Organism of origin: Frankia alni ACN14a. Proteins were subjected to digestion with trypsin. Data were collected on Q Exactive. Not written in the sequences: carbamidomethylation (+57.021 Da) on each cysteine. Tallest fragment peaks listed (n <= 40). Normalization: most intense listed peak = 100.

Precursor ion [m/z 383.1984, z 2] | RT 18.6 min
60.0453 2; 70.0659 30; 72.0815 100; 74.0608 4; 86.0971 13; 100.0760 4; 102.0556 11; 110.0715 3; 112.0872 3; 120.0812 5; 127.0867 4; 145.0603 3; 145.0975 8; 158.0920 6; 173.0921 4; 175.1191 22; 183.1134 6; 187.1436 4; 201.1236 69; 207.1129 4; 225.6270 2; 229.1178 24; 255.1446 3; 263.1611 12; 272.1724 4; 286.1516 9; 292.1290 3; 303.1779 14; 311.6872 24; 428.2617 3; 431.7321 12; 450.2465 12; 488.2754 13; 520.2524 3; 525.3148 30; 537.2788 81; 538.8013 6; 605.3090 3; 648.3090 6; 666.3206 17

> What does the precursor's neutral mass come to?
The calculation (m/z − 1.00728) × 2 returns 764.382 Da.

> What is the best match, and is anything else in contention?
#1 VESFGAR, very high

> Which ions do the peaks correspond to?
72.0815  Imm-V
537.2788  y5
201.1236  a2
229.1178  b2
175.1191  y1
666.3206  y6
303.1779  y3
450.2465  y4
102.0556  Imm-E
286.1516  y3-NH3
158.0920  y1-NH3
648.3090  y6-H2O
120.0812  Imm-F
112.0872  Imm-R-NH3
292.1290  int SFG
520.2524  y5-NH3
60.0453  Imm-S
225.6270  y4++